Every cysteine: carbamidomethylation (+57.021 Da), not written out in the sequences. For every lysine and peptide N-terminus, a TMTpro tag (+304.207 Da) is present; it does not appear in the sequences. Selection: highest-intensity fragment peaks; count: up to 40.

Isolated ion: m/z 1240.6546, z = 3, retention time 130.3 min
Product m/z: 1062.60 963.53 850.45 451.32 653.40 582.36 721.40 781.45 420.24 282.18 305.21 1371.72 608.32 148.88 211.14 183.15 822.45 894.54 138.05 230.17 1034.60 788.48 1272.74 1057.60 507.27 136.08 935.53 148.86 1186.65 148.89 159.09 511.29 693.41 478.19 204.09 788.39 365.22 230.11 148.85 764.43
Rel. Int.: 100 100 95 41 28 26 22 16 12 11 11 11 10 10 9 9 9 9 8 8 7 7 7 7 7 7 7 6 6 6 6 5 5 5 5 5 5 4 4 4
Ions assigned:
451.32	y1
582.36	y2
653.40	y3
781.45	y4
894.54	y5
1057.60	y6
1186.65	y7
1371.72	y9
420.24	b1
507.27	b2
608.32	b3
721.40	b4
850.45	b5
963.53	b6
1062.60	b7
1272.74	b9
764.43	y4-NH3
693.41	a4
822.45	a5
935.53	a6
1034.60	a7
183.15	internal-PI-CO
211.14	internal-PI
230.11	internal-TQ
282.18	internal-PIA
478.19	internal-NYEA
511.29	internal-PIATQ
136.08	imm Y
159.09	imm W
305.21	cleaved tag
ID: DSTLELVPIATQNYEAWLGQEYLQAMK, probability 0.99
Elemental formula: C156[13C]14H265N35[15N]4O51S; Precursor error: +0.2 ppm; Share of listed intensity explained: 90%; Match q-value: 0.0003; Protein: Melanotransferrin (Meltf, Q9R0R1); Position in protein: 327-353; Neutral mass: 3718.942 Da

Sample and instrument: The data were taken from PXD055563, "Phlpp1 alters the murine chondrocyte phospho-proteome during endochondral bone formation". Sample source (organism): Mus musculus. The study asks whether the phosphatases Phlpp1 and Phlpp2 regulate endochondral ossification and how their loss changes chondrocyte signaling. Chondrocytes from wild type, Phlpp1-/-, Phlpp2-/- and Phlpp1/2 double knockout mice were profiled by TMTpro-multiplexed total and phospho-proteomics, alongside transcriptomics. The sample: material: chondrocytes; extract: total protein (unenriched); fraction: 06. Peptides were generated by digestion with trypsin. Acquisition was done on Orbitrap Fusion Lumos.